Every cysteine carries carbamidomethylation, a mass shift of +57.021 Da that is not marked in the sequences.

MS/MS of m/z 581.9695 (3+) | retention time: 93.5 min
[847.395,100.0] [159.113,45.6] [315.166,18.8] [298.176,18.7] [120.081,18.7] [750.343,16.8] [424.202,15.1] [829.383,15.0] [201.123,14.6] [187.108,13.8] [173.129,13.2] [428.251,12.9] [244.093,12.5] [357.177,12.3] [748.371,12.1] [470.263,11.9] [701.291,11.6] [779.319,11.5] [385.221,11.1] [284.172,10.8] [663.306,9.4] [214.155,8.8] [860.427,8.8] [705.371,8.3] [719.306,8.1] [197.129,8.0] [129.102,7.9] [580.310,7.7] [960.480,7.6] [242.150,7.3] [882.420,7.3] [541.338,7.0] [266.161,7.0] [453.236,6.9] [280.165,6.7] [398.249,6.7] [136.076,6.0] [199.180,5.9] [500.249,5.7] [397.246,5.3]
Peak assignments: 284.172 is y2+, 385.221 is y3+, 500.249 is y4+, 663.306 is y5+, 750.343 is y6+, 847.395 is y7+, 424.202 is y7++, 960.480 is y8+, 187.108 is b2+, 315.166 is b3+, 428.251 is b4+, 541.338 is b5+, 129.102 is y1-H2O+, 266.161 is y2-H2O+, 829.383 is y7-H2O+, 159.113 is a2+, 214.155 is int QL-CO, 242.150 is int QL, 244.093 is int DQ, 280.165 is int IPS-H2O, 298.176 is int IPS, 357.177 is int LDQ, 470.263 is int QLLD, 701.291 is int PSYDTH, 136.076 is imm(Y)
Proposed sequence: SVQLLDQIPSYDTHK
How sure: high
Formula: C77H122N20O26 | Calculated monoisotopic mass: 1742.8839 Da | Precursor mass error: +1.6 ppm | Intensity explained: 74% | Backbone bonds with an ion: 11 of 14 | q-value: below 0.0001 | Source protein: Tuberin (TSC2, P49815) | Protein positions: 1530-1544 | Species: Homo sapiens | Neutral mass: 1742.887 Da

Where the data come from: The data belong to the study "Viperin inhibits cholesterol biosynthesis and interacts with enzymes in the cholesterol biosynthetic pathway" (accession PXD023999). In terms of species, the sample is from Homo sapiens. Experimental condition: strain: HEK293T; material: cells; genotype: 3x-FLAG-viperin overexpression; treatment: anti-FLAG pull-down; extract: anti-FLAG immunoprecipitation. Proteolysis: trypsin. MS/MS on Orbitrap Fusion, fragmentation by HCD.